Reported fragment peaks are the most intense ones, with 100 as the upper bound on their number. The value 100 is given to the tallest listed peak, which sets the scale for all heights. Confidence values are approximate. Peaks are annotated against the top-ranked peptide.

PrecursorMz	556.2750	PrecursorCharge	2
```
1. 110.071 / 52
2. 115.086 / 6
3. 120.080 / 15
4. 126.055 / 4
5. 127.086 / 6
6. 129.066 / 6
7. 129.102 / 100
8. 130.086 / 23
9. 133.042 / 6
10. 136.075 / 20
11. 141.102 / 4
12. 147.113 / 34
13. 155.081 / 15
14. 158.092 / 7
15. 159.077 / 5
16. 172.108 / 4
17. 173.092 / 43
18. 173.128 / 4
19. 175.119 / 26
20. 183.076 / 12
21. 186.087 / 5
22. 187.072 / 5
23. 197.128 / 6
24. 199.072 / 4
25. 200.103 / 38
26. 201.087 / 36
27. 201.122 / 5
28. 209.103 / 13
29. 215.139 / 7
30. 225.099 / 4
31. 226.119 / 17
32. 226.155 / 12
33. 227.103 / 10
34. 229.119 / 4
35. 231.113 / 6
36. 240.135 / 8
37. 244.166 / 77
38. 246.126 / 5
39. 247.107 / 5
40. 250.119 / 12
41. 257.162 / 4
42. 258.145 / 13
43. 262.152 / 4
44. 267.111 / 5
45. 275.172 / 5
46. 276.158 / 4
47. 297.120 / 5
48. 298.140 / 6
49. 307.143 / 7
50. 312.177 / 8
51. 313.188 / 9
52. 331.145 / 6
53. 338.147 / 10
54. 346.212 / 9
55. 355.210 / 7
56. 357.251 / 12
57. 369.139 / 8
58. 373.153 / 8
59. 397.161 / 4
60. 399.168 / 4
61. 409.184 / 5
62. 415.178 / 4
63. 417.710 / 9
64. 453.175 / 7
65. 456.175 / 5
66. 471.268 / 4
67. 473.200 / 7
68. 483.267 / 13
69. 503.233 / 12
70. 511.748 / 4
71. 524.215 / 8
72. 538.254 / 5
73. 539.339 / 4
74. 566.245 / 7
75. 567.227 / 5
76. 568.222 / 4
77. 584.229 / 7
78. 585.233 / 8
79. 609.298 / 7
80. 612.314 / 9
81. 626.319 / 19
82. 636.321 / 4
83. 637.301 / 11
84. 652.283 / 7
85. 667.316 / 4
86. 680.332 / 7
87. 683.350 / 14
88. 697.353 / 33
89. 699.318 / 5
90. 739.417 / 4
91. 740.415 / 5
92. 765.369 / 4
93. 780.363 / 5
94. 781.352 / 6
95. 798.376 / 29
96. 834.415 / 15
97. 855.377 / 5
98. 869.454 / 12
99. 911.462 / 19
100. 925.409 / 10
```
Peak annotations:
147.113: y(1)
275.172: y(2)
346.212: y(3)
483.267: y(4)
612.314: y(5)
683.350: y(6)
798.376: y(7)
911.462: y(8)
201.087: b(2)
129.102: y(1)-H2O
130.086: y(1)-NH3
257.162: y(2)-H2O
258.145: y(2)-NH3
298.140: y(5)-NH3^2+
780.363: y(7)-H2O
781.352: y(7)-NH3
511.748: y(9)-H2O^2+
183.076: b(2)-H2O
173.092: a(2)
338.147: internal AEH
409.184: internal AEHA
453.175: internal DAEH
110.071: immonium H
Possible identities:
  AELDAEHAQK - 99%
Mods: none; Bond coverage: 8 of 9; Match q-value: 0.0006; Protein match: Dysbindin (DTNBP1, Q96EV8); Position in protein: 171-180; Taxon: Homo sapiens; Order taken from the database: A1-E2

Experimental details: Species of origin: Homo sapiens. The sample: strain: HEK293T; material: cells; genotype: overexpression of Flag-tagged Amuc_2172; treatment: bait: Flag-Amuc_2172; extract: anti-Flag immunoprecipitation. Digested with trypsin. Spectra from Orbitrap Fusion Lumos, fragmentation method HCD.